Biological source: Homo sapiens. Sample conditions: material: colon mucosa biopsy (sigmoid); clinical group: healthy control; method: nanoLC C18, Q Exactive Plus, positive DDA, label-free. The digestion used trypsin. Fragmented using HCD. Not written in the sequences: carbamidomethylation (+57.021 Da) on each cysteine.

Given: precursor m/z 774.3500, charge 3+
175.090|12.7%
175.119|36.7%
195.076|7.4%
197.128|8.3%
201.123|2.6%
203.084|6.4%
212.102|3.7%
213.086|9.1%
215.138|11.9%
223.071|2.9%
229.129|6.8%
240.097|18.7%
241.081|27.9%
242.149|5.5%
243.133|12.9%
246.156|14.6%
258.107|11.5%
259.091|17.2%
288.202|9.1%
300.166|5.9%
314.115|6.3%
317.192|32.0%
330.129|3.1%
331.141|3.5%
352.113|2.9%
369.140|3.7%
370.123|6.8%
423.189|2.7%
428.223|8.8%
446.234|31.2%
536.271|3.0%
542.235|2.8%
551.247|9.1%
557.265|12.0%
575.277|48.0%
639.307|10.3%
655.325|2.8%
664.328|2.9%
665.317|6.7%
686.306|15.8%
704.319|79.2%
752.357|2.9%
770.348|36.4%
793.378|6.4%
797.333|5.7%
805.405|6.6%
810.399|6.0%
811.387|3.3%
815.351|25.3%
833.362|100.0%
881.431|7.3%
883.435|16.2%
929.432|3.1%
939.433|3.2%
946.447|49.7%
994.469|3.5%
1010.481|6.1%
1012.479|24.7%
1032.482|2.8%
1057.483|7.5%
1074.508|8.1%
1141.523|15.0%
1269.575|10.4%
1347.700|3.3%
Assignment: [Acetyl]-MAQQM[Oxidation]LDLEEQLEEEEAAR (0.85); else [Acetyl]-M[Oxidation]AQQMLDLEEQLEEEEAAR (0.10)
Localization is not certain.
Chemical formula: C94H153N25O39S2
Calculated monoisotopic mass: 2320.0199 Da
Mass error: +3.6 ppm
Intensity explained: 67%
Backbone bonds with an ion: 9 of 18
From protein: Myosin-11 (MYH11, P35749)
Organism: Homo sapiens
Measured neutral mass: 2320.028 Da
Residues the ladder does not order: M1-E10
Peaks accounted for, taking the likeliest candidate: y(1) 175.119, y(2) 246.156, y(3) 317.192, y(4) 446.234, y(5) 575.277, y(6) 704.319, y(7) 833.362, y(8) 946.447, y(9) 1074.508, y(2)-NH3 229.129, y(3)-NH3 300.166, y(4)-H2O 428.223, y(5)-H2O 557.265, y(6)-H2O 686.306, y(7)-H2O 815.351, y(9)-NH3 1057.483, int. LE-CO 215.138, int. EQ-H2O 240.097, int. EE-H2O 241.081, int. QL 242.149, int. LE 243.133, int. EQ 258.107, int. EE 259.091, int. EEA 330.129